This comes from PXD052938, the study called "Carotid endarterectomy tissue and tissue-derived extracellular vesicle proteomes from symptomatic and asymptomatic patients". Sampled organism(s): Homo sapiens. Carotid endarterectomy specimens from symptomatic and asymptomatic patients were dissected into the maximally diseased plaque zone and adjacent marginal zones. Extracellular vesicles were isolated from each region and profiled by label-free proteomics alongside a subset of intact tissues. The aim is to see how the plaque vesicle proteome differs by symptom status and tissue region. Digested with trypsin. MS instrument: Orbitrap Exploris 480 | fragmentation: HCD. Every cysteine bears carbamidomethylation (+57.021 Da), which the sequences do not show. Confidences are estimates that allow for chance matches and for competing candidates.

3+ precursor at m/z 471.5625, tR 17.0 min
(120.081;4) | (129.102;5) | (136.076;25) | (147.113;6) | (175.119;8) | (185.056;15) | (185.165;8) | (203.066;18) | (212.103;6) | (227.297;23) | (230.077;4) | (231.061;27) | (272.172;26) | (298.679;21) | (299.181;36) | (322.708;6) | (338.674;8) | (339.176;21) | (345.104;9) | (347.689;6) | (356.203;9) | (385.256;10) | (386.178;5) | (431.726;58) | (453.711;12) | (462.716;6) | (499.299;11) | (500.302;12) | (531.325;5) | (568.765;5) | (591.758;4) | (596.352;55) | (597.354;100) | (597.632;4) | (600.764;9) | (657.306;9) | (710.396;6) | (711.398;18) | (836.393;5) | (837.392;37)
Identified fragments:
y1	147.113
y9^2	600.764
y10^2	657.306
y1-H2O	129.102
y7-H2O^2	462.716
y9-CH4SO^2	568.765
y9-H2O^2	591.758
a2	185.165
imm(F)	120.081
Possible peptides:
- VLEEM(+15.99)ESRFEK	0.90
Modified residues: oxidation on M5; Molecular formula: C60H97N15O22S; Error: +0.2 ppm; Intensity explained: 8%; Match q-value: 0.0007; Protein match: Protein lin-7 homolog C (LIN7C, Q9NUP9); Location: 177-187; Protein's organism: Homo sapiens; Order taken from the database: E3-E10
Likely also present: DDNPNLPR, charge 2, m/z 470.73; its peaks: y1 175.119, b2 231.061, y2 272.172, b3 345.104, y3 385.256, y4 499.299, y5 596.352, y6 710.396